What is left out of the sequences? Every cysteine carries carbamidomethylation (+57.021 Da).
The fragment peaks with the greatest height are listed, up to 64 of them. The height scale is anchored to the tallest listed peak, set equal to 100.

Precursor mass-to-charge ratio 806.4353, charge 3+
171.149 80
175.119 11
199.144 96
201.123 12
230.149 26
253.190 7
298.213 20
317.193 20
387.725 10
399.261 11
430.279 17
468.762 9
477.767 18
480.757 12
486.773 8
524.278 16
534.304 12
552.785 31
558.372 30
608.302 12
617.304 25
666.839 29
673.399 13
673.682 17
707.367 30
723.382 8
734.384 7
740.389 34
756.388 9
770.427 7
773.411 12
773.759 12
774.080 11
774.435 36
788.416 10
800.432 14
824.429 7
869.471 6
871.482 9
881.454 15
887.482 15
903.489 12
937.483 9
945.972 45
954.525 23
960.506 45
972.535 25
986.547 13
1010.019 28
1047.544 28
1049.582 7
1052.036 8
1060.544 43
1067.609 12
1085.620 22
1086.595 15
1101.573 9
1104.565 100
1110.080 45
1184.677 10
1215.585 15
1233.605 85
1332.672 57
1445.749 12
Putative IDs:
1. VVVTKENTTIVEGSGETDKIAAR [0.99]
Mods: none | Chemical formula: C102H177N29O38 | Calculated mass: 2416.2809 Da | Error: +1.3 ppm | Matched intensity: 87% | Observed mass: 2416.284 Da | Residues whose order the peaks leave open: none
Identified fragments: 1104.565: y11, 199.144: b2, 1233.605: y12, 171.149: a2, 1332.672: y13, 960.506: y9, 1110.080: y21^2+, 945.972: y18^2+, 1060.544: y20^2+, 740.389: y21^3+, 552.785: y11^2+, 558.372: y5, 707.367: y20^3+, 666.839: y13^2+, 1047.544: y10, 1010.019: y19^2+, 230.149: TK internal, 617.304: y12^2+, 972.535: b9, 954.525: b9-H2O, 1085.620: b10, 317.193: y3, 298.213: b3, 477.767: b9-H2O^2+, 430.279: y4, 524.278: y10^2+, 881.454: y17^2+, 1215.585: y12-H2O, 800.432: parent-H2O^3+, 673.399: y6, 903.489: y8, 534.304: b10-H2O^2+, 201.123: VT internal, 480.757: y9^2+, 773.411: y22^3+, 608.302: y12-H2O^2+, 1067.609: b10-H2O, 1445.749: y14, 175.119: y1, 399.261: b4, 387.725: y7^2+, 1184.677: b11, 871.482: b8, 1101.573: y21-NH3^2+, 1052.036: y20-NH3^2+, 723.382: y14^2+, 486.773: b9^2+, 824.429: y16^2+

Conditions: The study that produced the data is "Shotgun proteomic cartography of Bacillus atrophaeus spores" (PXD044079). Origin (species): Bacillus atrophaeus ATCC 9372. Conditions of this sample: strain: ATCC 9372; material: spores; extract: SDS-PAGE single band, trypsin digest. Cleaved with trypsin. Instrument: Q Exactive HF.